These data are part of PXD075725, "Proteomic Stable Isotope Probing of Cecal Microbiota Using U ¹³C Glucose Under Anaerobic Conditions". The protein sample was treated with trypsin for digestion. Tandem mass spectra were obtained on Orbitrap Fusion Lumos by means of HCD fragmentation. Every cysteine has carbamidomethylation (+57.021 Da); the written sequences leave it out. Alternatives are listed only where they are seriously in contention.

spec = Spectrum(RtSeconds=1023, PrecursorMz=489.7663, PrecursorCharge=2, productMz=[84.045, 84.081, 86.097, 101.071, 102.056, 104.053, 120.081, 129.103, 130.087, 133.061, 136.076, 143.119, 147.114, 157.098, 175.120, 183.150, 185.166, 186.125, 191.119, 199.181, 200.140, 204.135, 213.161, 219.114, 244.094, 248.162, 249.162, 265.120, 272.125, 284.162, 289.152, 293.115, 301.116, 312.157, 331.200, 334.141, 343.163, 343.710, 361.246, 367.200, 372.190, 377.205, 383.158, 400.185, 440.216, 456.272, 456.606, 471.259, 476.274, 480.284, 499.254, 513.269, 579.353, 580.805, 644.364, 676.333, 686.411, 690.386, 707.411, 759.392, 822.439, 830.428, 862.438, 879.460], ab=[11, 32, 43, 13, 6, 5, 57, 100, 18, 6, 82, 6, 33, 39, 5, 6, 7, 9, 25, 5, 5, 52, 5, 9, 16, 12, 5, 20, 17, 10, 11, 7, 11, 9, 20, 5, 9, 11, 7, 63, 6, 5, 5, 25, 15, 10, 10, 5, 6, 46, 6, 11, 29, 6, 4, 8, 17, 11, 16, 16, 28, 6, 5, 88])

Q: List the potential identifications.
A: VGDQVLYGK (prob. 0.99)

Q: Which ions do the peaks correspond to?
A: 84.05 is Imm-Q-NH3 | 84.08 is Imm-K-NH3 | 86.10 is Imm-L/I | 101.07 is Imm-Q | 129.10 is a2 | 130.09 is y1-NH3 | 136.08 is Imm-Y | 147.11 is y1 | 157.10 is b2 | 185.17 is VL-CO internal | 186.13 is y2-H2O | 204.14 is y2 | 213.16 is VL internal | 244.09 is DQ internal | 272.13 is b3 | 301.12 is GDQ internal | 343.16 is DQV internal | 367.20 is y3 | 372.19 is a4 | 383.16 is b4-NH3 | 400.19 is b4 | 471.26 is a5 | 480.28 is y4 | 499.25 is b5 | 579.35 is y5 | 690.39 is y6-NH3 | 707.41 is y6 | 822.44 is y7 | 862.44 is y8-NH3 | 879.46 is y8